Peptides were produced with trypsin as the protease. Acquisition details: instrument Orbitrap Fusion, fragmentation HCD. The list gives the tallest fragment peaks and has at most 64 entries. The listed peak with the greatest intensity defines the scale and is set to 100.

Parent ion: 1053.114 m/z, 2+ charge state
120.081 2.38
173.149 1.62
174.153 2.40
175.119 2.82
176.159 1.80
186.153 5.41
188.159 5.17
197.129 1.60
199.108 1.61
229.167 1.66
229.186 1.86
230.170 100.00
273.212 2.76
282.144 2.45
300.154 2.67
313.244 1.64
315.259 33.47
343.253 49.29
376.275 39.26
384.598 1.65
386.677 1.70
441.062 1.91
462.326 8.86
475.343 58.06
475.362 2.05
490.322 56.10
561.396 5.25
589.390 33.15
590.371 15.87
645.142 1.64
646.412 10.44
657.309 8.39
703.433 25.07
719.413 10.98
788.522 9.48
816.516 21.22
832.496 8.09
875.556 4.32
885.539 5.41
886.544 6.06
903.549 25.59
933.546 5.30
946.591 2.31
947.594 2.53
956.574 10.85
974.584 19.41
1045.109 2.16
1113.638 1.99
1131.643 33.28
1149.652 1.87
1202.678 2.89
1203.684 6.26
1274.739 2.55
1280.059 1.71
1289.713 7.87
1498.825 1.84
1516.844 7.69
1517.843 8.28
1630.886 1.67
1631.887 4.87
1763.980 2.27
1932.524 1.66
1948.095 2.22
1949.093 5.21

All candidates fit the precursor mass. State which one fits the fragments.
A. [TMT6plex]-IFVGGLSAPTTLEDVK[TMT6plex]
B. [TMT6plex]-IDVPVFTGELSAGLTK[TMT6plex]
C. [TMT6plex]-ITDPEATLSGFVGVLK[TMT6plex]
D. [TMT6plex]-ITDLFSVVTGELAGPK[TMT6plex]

A, [TMT6plex]-IFVGGLSAPTTLEDVK[TMT6plex]. Matches (b and y ions) = 19 for A, 2 for B, 2 for C and 2 for D.

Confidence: 99%
Assigned peaks: 120.08 immonium F, 199.11 PT internal, 230.17 cleaved tag, 282.14 PTT-H2O internal, 300.15 PTT internal, 315.26 a1, 343.25 b1, 376.28 y1, 462.33 a2, 475.34 y2, 490.32 b2, 561.40 a3, 589.39 b3, 590.37 y3, 646.41 b4, 657.31 PTTLED internal, 703.43 b5, 719.41 y4, 788.52 a6, 816.52 b6, 832.50 y5, 875.56 a7, 885.54 b7-H2O, 886.54 b7-H2O isotope, 903.55 b7, 933.55 y6, 946.59 a8, 947.59 a8 isotope, 956.57 b8-H2O, 974.58 b8, 1113.64 y8-H2O, 1131.64 y8, 1202.68 y9, 1289.71 y10, 1498.83 y13-H2O, 1516.84 y13, 1517.84 y13 isotope, 1630.89 b14